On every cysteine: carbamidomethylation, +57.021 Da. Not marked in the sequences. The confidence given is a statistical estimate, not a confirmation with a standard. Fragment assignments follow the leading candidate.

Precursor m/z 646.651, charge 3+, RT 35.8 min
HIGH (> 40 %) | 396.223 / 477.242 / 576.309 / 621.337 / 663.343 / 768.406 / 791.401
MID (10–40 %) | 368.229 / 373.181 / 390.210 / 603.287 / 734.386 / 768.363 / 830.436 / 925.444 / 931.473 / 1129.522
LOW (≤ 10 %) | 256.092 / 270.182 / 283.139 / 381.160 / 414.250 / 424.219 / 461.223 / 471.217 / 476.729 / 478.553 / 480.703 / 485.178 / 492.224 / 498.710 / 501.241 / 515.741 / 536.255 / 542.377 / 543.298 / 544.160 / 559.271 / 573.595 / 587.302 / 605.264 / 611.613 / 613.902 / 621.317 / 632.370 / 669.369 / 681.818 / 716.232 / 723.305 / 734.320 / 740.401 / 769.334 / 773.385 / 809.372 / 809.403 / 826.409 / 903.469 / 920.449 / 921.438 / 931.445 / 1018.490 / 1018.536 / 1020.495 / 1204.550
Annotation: y(6) = 663.343, y(4) = 477.242, y(8) = 791.401, y(5) = 576.309, b(4) = 396.223, b(6) = 621.337, b(7) = 768.406, b(8) = 931.473, a(4) = 368.229, y(3)-NH3 = 373.181, y(17)-NH3++ = 925.444, y(7) = 734.386, y(3) = 390.210, b(10)-H2O = 1129.522, internal-PQFY = 536.255, b(9) = 1018.490, a(8) = 903.469, b(11) = 1204.550, y(9) = 920.449, b(3) = 283.139, y(8)-H2O = 773.385
ID: APNLPQFYSEGASVSNTR
Match probability: 0.99
Monoisotopic mass: 1936.9279 Da
Bonds covered: 12 of 17
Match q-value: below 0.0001
Protein match: TonB-dependent outer membrane receptor (CCNA_01034, A0A0H3C8G9)
Protein's organism: Caulobacter vibrioides

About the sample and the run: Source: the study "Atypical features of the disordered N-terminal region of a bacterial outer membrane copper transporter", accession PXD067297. Organism: Caulobacter vibrioides NA1000. Experimental condition: strain: NA1000; medium: PYE. Peptides were generated by digestion with trypsin. Instrument of acquisition: timsTOF Pro.